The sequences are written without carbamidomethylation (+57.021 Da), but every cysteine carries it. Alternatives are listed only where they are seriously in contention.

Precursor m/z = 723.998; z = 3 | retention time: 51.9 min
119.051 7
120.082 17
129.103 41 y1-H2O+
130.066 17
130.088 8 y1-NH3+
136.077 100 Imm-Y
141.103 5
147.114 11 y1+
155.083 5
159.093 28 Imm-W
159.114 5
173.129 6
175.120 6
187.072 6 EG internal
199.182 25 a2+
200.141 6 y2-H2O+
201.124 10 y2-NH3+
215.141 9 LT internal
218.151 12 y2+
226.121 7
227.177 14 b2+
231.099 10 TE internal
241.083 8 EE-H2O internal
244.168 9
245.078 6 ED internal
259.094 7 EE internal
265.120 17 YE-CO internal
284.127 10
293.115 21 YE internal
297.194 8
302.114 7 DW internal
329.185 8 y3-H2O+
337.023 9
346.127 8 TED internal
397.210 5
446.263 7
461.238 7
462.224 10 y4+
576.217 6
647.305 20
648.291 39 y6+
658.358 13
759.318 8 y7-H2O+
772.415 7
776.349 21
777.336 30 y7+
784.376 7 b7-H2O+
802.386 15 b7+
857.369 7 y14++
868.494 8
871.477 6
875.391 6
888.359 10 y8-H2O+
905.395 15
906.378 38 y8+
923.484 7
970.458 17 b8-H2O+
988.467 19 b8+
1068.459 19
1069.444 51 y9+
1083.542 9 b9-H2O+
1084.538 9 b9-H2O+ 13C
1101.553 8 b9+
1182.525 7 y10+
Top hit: LLTETEDWLYEEGEDQ[+0.9840]AK (confident, 99%)
Explained intensity: 71%; Backbone bonds with an ion: 11 of 17; Protein: Heat shock protein 105 kDa (HSPH1, Q92598); Residues: 668-685; Protein's organism: Homo sapiens; Order not fixed by the main ion series: T3-E4, T5-D7, G13-E14, D15-Q16

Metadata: Species: Homo sapiens. The protein sample was treated with trypsin for digestion. Peptides were fragmented with HCD.